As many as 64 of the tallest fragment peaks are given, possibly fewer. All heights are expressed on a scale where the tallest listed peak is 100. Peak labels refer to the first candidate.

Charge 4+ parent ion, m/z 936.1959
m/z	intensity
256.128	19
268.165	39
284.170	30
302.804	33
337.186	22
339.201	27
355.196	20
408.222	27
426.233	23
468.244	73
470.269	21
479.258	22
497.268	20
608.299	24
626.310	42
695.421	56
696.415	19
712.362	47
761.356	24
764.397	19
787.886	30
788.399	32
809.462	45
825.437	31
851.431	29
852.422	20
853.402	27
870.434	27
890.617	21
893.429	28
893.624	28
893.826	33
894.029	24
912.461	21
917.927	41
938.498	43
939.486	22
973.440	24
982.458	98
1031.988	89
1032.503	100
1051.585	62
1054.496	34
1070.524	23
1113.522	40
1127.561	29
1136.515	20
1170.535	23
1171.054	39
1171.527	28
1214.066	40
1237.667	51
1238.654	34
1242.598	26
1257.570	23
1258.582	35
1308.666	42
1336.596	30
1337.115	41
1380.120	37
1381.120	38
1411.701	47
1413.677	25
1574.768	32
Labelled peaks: y2 284.17, y4 470.27, y6 695.42, y7 809.46, y8 938.50, y9 1051.59, y10 1237.67, y12 1411.70, y13 1574.77, y13^2 787.89, y14^2 853.40, y15^2 917.93, y16^2 982.46, y17^2 1031.99, y18^2 1113.52, y19^2 1170.54, y20^2 1214.07, y21^2 1257.57, y23^2 1336.60, y24^2 1380.12, b3 256.13, b4 355.20, b5 426.23, b6 497.27, b7 626.31, b9 870.43, b12 1127.56, y16-H2O^2 973.44, b4-H2O 337.19, b5-H2O 408.22, b6-H2O 479.26, b7-H2O 608.30, b9-H2O 852.42, internal APV 268.17, internal APVA 339.20, internal PVAAE 468.24
Proposed peptides:
* SAPVAAEPFLSGTSSNYVEEMYCAWLENPKSVHK (0.99)
Modifications: none; Formula: C167H249N41O53S2; Calculated mass: 3740.7491 Da; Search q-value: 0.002; Source protein: 2-oxoglutarate dehydrogenase complex component E1 (Ogdh, Q60597); Species: Mus musculus; Measured neutral mass: 3740.754 Da; Order not fixed by the main ion series: S1-P3, P8-F9, C23-A24, P29-K30, S31-V32, H33-K34

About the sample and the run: Species: Mus musculus. Experimental condition: strain: NRAS-mutated mouse melanoma cells; material: cultured melanoma cells; medium: HAM F-12 with 10% fetal bovine serum; extract: anti-ARAF immunoprecipitation, on-bead tryptic digest. Digested with trypsin. Fragmentation was carried out by HCD, with Q Exactive HF-X as the instrument.